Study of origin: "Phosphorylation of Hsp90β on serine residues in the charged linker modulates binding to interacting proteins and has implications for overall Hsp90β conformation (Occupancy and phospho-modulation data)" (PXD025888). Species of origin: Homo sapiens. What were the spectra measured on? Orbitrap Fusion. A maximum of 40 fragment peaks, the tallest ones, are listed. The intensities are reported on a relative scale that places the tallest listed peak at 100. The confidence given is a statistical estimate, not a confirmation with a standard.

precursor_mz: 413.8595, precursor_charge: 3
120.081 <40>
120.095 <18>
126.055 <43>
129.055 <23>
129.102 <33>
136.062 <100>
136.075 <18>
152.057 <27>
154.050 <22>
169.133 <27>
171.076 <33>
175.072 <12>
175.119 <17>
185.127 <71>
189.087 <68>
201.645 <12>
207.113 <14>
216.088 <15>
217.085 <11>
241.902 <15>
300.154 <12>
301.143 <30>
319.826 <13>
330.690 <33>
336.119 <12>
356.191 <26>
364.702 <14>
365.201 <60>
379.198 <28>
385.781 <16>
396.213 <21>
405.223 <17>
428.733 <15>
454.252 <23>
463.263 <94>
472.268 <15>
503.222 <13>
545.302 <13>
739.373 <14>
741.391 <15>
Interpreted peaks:
185.127,y1+
300.154,y2+
330.690,y5++
217.085,b2+
545.302,y4-H2O+
365.201,y6-H3PO4++
463.263,y8-H3PO4++
189.087,a2+
379.198,PR[Label:13C(6)15N(4)]D internal
Putative peptide: SEPVS[Phospho]PPR[Label:13C(6)15N(4)]DR[Label:13C(6)15N(4)]
P(correct): 99%
Mods: phosphorylation on S5, a heavy SILAC label on R8 and a heavy SILAC label on R10 | Chemical formula: C35[13C]12H79N8[15N]8O20P | Monoisotopic mass: 1238.5560 Da | Bonds covered: 4 of 9 | Observed mass: 1238.557 Da